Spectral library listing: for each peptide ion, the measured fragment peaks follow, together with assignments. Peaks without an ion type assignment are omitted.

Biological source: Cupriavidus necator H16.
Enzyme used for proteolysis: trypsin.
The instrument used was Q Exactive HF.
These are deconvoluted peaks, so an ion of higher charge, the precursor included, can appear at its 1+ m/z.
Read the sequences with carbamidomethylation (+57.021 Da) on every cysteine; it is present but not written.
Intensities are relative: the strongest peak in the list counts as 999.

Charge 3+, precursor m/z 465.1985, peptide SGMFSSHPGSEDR
104.053 999 imm M
110.072 760 imm H
117.066 218 a2
120.081 303 imm F
145.061 142 b2
175.119 234 y1
197.104 68 SH-CO internal
225.099 73 SH internal
235.119 31 HP internal
290.147 74 y2
563.241 52 y5
660.297 583 y6
797.358 29 y7
Estimated confidence: 0.99

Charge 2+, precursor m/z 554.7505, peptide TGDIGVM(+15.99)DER
129.102 161 GV-CO internal
131.082 148 a2
157.096 36 GV internal
159.077 341 b2
175.119 145 y1
201.123 276 DI-CO internal
229.117 44 DI internal
256.092 72 b3-H2O
274.103 999 b3
304.162 434 y2
502.224 47 y4-CH4SO
566.220 97 y4
601.290 53 y5-CH4SO
658.316 425 y6-CH4SO
722.316 358 y6
771.396 78 y7-CH4SO
950.433 37 y8
Estimated confidence: 0.99

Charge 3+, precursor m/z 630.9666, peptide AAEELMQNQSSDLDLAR
101.071 428 imm Q
102.055 343 imm E
104.053 454 imm M
115.087 952 a2
143.082 999 b2
157.061 80 SS-H2O internal
157.134 60 LA-CO internal
158.092 114 y1-NH3
173.092 97 AE-CO internal
175.071 52 SS internal
175.119 542 y1
185.130 46 LA internal
201.087 233 AE internal
215.139 186 EL-CO internal
217.136 100 LM-CO internal
225.123 90 EL-H2O internal
229.120 64 y4-NH3 2+
231.098 83 EE-CO internal
241.082 137 EE-H2O internal
243.109 284 QN internal
243.134 145 EL internal
245.131 79 LM internal
246.158 193 y2
259.092 270 EE internal
260.106 218 MQ internal
272.124 249 b3
330.131 167 AEE internal
354.165 135 EEL-H2O internal
359.240 670 y3
371.167 75 QNQ internal
372.177 217 EEL internal
374.147 57 MQN internal
401.170 305 b4
443.216 45 AEEL internal
474.268 439 y4
486.255 116 a5
514.254 206 b5
587.349 435 y5
645.293 65 b6
702.378 280 y6
789.408 560 y7
858.427 58 y8-H2O
876.443 739 y8
987.465 64 y9-NH3
1004.494 66 y9
1101.512 43 y10-NH3
1118.537 111 y10
Estimated confidence: 0.99